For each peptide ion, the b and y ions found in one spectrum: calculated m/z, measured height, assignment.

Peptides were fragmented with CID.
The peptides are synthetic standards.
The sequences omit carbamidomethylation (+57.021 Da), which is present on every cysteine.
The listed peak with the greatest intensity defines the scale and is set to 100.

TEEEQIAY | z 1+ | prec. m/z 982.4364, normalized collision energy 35
360.14 (5) [b3]
489.18 (6) [b4]
494.26 (3) [y4]
617.24 (17) [b5]
730.33 (90) [b6]
752.35 (2) [y6]
801.36 (100) [b7]

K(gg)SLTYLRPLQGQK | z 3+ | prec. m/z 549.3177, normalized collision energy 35
272.66 (2) [b4^2]
330.18 (7) [b2]
332.19 (3) [y3]
335.70 (2) [y6^2]
413.75 (7) [y7^2]
443.26 (8) [b3]
460.25 (4) [y4]
470.29 (10) [y8^2]
488.78 (18) [b7^2]
537.31 (54) [b8^2]
593.85 (6) [b9^2]
602.35 (58) [y10^2]
657.88 (8) [b10^2]
658.89 (100) [y11^2]
670.39 (14) [y6]
686.39 (7) [b11^2]
702.40 (49) [y12^2]
707.37 (31) [b5]
750.42 (18) [b12^2]
820.46 (3) [b6]
976.56 (2) [b7]

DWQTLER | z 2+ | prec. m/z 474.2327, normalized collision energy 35
175.12 (6) [y1]
302.11 (50) [b2]
304.16 (17) [y2]
323.68 (3) [y5^2]
416.72 (4) [y6^2]
417.25 (16) [y3]
430.17 (15) [b3]
518.29 (59) [y4]
531.22 (9) [b4]
644.30 (6) [b5]
646.35 (100) [y5]
773.35 (6) [b6]

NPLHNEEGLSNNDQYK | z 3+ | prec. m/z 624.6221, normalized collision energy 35
212.10 (2) [b2]
277.13 (2) [y4^2]
310.18 (19) [y2]
325.19 (3) [b3]
334.16 (1) [y5^2]
353.17 (4) [b6^2]
391.18 (8) [y6^2]
417.69 (22) [b7^2]
434.69 (37) [y7^2]
438.23 (14) [y3]
446.20 (16) [b8^2]
462.25 (5) [b4]
491.24 (13) [y8^2]
502.74 (100) [b9^2]
519.75 (13) [y9^2]
546.26 (41) [b10^2]
553.26 (21) [y4]
576.29 (6) [b5]
584.27 (6) [y10^2]
603.28 (23) [b11^2]
648.79 (1) [y11^2]
660.30 (25) [b12^2]
667.30 (26) [y5]
705.33 (7) [b6]
717.82 (6) [b13^2]
774.34 (8) [y13^2]
781.35 (59) [y6]
830.88 (8) [y14^2]
834.37 (16) [b7]
863.38 (25) [b15^2]
868.38 (87) [y7]
879.41 (2) [y15^2]
891.40 (28) [b8]
981.46 (2) [y8]
1004.48 (22) [b9]
1038.49 (8) [y9]
1091.51 (4) [b10]

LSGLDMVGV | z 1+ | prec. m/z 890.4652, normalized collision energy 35
371.23 (1) [b4]
405.22 (1) [y4]
486.26 (21) [b5]
520.24 (2) [y5]
617.30 (19) [b6]
690.35 (3) [y7]
716.36 (100) [b7]
773.39 (26) [b8]
777.38 (3) [y8]

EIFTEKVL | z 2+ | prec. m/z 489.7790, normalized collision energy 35
231.17 (15) [y2]
243.13 (26) [b2]
359.27 (100) [y3]
368.72 (46) [y6^2]
374.70 (3) [b6^2]
390.20 (10) [b3]
424.23 (26) [b7^2]
425.26 (2) [y7^2]
589.36 (49) [y5]
620.29 (5) [b5]
736.42 (82) [y6]
748.39 (13) [b6]
847.46 (66) [b7]

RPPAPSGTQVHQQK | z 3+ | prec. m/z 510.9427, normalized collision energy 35
254.16 (5) [b2]
260.16 (5) [b5^2]
270.65 (26) [y4^2]
275.17 (10) [y2]
303.67 (5) [b6^2]
320.18 (17) [y5^2]
332.18 (5) [b7^2]
351.21 (5) [b3]
382.71 (50) [b8^2]
384.21 (7) [y6^2]
403.23 (24) [y3]
422.25 (64) [b4]
434.74 (14) [y7^2]
446.74 (40) [b9^2]
463.25 (14) [y8^2]
496.27 (48) [b10^2]
540.29 (100) [y4]
555.29 (29) [y10^2]
564.80 (31) [b11^2]
606.34 (24) [b6]
628.83 (60) [b12^2]
639.36 (79) [y5]
663.36 (33) [b7]
687.86 (50) [y13^2]
692.86 (95) [b13^2]
764.40 (21) [b8]
767.42 (21) [y6]
868.46 (2) [y7]
892.46 (31) [b9]
925.48 (7) [y8]
991.53 (24) [b10]
1012.52 (5) [y9]

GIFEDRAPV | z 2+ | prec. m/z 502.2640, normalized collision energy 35
171.11 (5) [b2]
215.14 (36) [y2]
286.18 (4) [y3]
318.18 (7) [b3]
395.20 (2) [b7^2]
417.21 (100) [y7^2]
442.28 (4) [y4]
443.72 (32) [b8^2]
447.22 (6) [b4]
557.30 (18) [y5]
562.25 (1) [b5]
686.35 (20) [y6]
718.35 (5) [b6]
789.39 (54) [b7]
833.42 (27) [y7]
886.44 (7) [b8]

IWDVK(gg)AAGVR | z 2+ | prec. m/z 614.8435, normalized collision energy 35
175.12 (3) [y1]
274.19 (3) [y2]
300.17 (25) [b2]
331.21 (28) [y3]
358.21 (3) [y6^2]
402.25 (23) [y4]
407.75 (6) [y7^2]
414.22 (1) [b6^2]
415.20 (33) [b3]
465.26 (7) [y8^2]
473.28 (46) [y5]
514.27 (11) [b4]
527.79 (2) [b9^2]
558.30 (51) [y9^2]
715.42 (53) [y6]
756.40 (18) [b5]
814.49 (27) [y7]
827.44 (10) [b6]
898.48 (18) [b7]
929.52 (100) [y8]
955.50 (3) [b8]
1054.57 (13) [b9]
1115.60 (2) [y9]

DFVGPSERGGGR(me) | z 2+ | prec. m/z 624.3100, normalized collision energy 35
263.10 (3) [b2]
360.20 (1) [y4]
415.22 (3) [y8^2]
443.73 (3) [y9^2]
493.26 (3) [y10^2]
516.25 (3) [b5]
566.80 (100) [y11^2]

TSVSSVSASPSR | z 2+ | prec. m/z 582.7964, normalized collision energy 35
189.09 (2) [b2]
288.16 (3) [b3]
359.20 (31) [y3]
375.19 (5) [b4]
446.24 (51) [y4]
462.22 (4) [b5]
488.76 (14) [y10^2]
517.27 (30) [y5]
532.27 (2) [y11^2]
561.29 (18) [b6]
604.30 (100) [y6]
648.32 (6) [b7]
703.37 (27) [y7]
719.36 (9) [b8]
790.41 (21) [y8]
806.39 (8) [b9]
877.44 (39) [y9]
976.51 (9) [y10]

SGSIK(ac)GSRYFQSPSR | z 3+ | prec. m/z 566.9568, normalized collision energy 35
232.09 (2) [b3]
258.14 (2) [b5^2]
287.65 (1) [y5^2]
345.18 (6) [b4]
359.20 (8) [y3]
361.19 (4) [y6^2]
408.22 (5) [b8^2]
442.72 (2) [y7^2]
446.24 (28) [y4]
489.75 (40) [b9^2]
515.28 (19) [b5]
520.77 (10) [y8^2]
574.29 (21) [y5]
592.79 (100) [y10^2]
627.32 (24) [b11^2]
659.34 (2) [b7]
670.83 (6) [b12^2]
677.85 (84) [y11^2]
719.36 (3) [b13^2]
721.36 (10) [y6]
734.39 (31) [y12^2]
762.88 (6) [b14^2]
777.90 (12) [y13^2]
806.42 (4) [y14^2]
815.44 (3) [b8]
884.43 (7) [y7]
978.50 (4) [b9]
1125.57 (2) [b10]